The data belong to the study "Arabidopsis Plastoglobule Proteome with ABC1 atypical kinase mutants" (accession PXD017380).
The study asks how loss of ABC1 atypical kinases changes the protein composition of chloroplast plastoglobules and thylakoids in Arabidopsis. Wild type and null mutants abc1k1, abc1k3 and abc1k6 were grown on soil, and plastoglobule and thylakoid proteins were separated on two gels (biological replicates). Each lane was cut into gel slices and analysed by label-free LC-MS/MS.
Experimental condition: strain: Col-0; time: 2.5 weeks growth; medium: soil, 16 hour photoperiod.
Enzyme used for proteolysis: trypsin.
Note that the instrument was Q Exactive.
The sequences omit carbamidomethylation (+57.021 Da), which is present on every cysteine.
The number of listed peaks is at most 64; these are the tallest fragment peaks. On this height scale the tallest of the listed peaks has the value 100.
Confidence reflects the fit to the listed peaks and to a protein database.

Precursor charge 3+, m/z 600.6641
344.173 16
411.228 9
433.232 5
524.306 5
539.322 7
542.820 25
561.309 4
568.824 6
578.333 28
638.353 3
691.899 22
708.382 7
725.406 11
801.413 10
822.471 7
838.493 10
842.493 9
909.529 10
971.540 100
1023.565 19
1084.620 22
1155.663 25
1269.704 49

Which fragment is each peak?
internal PLAE: 411.23
b3: 433.23
internal PLAEI: 524.31
b9++: 542.82
b4: 561.31
b10++: 578.33
b12++: 691.90
b7: 842.49
b8: 971.54
b9: 1084.62
b10: 1155.66
b11: 1269.70

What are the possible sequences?
FVWKPLAEIANLAAQE
Match probability: 0.99

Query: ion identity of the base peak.
m/z 971.540 is labelled b8, which refers to the first 8 residues (FVWKPLAE), charge 1+.

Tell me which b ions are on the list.
b3, b4, b7, b8, b9, b10, b11 and b12.

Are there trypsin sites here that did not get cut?
None present.

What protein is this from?
NAD(P)H-quinone oxidoreductase subunit N, chloroplastic (ndhN, Q9LVM2), residues 194 to 209.